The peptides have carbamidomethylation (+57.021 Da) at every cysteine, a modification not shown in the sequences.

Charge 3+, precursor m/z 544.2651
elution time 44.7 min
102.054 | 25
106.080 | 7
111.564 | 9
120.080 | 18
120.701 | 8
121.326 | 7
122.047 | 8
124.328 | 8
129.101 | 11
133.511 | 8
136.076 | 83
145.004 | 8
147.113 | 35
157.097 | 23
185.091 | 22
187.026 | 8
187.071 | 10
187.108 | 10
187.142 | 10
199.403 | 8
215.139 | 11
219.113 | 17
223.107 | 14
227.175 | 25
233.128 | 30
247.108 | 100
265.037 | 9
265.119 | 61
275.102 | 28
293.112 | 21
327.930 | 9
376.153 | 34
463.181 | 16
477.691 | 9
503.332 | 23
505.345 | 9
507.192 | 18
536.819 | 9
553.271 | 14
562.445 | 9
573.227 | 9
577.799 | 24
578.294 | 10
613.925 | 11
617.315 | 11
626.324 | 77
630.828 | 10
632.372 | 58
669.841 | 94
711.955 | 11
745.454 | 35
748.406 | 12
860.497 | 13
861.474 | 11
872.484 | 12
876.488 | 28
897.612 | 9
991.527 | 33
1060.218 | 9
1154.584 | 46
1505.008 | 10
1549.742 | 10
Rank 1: (+42.01)-SYSPYDMLESIRK (near certain, 99%)
Mass error: +1.6 ppm; Share of listed intensity explained: 60%; Measured neutral mass: 1629.773 Da; Residues whose order the peaks leave open: S1-Y2, S10-R12
Peak assignments: y1 +K 147.113; y4 +SIR 503.332; y5 +E 632.372; y6 +L 745.454; y7 +M 876.488; y8 +D 991.527; y9 +Y 1154.584; y9++ 577.799; y10++ +P 626.324; y11++ +S 669.841; b2 +(+42.01)-SY 293.112; y1-H2O 129.101; y10-H2O++ 617.315; b2-H2O 275.102; a1 102.054; a2 265.119; int(SP-CO) 157.097; int(SP) 185.091; int(PYD) 376.153; int(SPYD) 463.181; int(PYDM) 507.192; imm Y 136.076

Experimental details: The sample under study is from Homo sapiens. Proteins were cut into peptides with trypsin. Fragmentation | HCD.